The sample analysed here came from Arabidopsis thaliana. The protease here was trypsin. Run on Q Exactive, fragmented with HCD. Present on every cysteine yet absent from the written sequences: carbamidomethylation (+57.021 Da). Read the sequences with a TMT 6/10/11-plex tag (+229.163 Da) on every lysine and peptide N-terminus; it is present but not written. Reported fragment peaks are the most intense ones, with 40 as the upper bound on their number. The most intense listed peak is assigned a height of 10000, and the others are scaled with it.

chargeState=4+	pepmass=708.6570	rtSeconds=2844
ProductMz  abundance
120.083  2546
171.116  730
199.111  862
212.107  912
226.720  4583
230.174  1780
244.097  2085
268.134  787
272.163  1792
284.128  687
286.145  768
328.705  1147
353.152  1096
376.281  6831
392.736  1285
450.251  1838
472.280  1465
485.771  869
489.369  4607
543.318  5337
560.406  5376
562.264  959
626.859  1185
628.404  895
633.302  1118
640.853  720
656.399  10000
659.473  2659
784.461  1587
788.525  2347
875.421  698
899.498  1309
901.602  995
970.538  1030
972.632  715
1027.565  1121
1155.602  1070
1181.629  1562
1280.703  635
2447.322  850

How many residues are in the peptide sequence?
23 residues long.

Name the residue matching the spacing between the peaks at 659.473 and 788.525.
It works out to 129.052, which fits glutamate (E) (residue mass 129.043).

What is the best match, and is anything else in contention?
NQALQDAGATVPTSFEALEVAIK
Confidence: 99%

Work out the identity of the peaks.
120.083 → Imm-F
171.116 → internal-VA
199.111 → internal-PT
230.174 → tag ion
244.097 → internal-QD
268.134 → internal-PTS-H2O
272.163 → internal-ATV
286.145 → internal-PTS
376.281 → y1
472.280 → b2
489.369 → y2
543.318 → b3
560.406 → y3
562.264 → internal-PTSFE
628.404 → a4
633.302 → internal-PTSFEA
656.399 → b4
659.473 → y4
784.461 → b5
788.525 → y5
899.498 → b6
901.602 → y6
970.538 → b7
972.632 → y7
1027.565 → b8
1181.629 → b10-H2O
1280.703 → b11-H2O